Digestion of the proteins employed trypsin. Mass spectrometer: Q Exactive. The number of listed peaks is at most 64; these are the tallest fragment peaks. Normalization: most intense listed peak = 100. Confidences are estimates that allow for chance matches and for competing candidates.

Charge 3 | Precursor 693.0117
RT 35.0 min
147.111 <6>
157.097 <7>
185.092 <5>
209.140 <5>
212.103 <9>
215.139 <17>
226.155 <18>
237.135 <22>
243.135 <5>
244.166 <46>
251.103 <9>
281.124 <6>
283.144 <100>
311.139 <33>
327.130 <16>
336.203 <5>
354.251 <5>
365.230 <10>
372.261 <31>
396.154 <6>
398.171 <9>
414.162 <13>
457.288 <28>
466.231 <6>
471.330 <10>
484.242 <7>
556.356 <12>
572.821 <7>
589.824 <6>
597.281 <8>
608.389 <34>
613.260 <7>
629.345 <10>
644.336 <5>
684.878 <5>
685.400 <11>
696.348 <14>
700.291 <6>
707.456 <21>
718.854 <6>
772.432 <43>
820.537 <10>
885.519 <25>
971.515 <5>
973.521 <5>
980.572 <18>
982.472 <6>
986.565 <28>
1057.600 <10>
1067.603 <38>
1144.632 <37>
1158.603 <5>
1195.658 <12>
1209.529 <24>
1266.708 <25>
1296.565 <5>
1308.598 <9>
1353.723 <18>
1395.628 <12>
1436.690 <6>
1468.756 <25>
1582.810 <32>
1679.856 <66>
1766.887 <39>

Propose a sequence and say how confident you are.
FYSPNDSAQSC[Carbamidomethyl]IVHVKPK, probability 99%

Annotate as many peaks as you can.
{"147.111": "y1", "244.166": "y2", "372.261": "y3", "471.330": "y4", "608.389": "y5", "707.456": "y6", "820.537": "y7", "980.572": "y8", "1067.603": "y9", "1195.658": "y10", "1266.708": "y11", "1353.723": "y12", "1468.756": "y13", "1582.810": "y14", "1679.856": "y15", "1766.887": "y16", "311.139": "b2", "398.171": "b3", "226.155": "y2-H2O", "354.251": "y3-H2O", "589.824": "y10-NH3 2+", "283.144": "a2", "157.097": "int(SP-CO)", "185.092": "int(SP)", "209.140": "int(VH-CO)", "212.103": "int(PN)", "237.135": "int(VH)", "251.103": "int(YS)", "327.130": "int(PND)", "336.203": "int(VHV)", "365.230": "int(HVK)", "414.162": "int(SPND)", "613.260": "int(PNDSAQ)"}
Looks chimeric with: EISATLSEVPGRK (2+, m/z 693.88): b2 243.135, y4 457.288, y5 556.356, y6 685.400, y7 772.432, y8 885.519, y9 986.565, y10 1057.600, y11 1144.632